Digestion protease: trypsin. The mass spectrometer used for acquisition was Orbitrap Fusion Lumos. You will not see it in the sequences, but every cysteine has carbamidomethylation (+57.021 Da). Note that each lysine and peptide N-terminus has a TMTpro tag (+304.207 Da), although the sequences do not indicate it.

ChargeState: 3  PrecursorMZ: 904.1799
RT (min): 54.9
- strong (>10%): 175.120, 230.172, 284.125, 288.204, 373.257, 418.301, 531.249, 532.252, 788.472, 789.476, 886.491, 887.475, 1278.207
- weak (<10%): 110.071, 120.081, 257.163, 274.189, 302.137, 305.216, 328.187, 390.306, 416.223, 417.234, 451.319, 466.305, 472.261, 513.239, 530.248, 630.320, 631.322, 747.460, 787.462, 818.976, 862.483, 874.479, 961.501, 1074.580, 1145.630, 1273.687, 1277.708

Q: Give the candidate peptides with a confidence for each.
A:
1) ISLEKEEQALSSLQEELR [99%]

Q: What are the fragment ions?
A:
175.12 y_1
418.30 b_1
288.20 y_2
961.50 y_8
305.22 cleaved tag
1074.58 y_9
1145.63 y_10
818.98 b_9^2
1273.69 y_11
390.31 a_1
747.46 b_4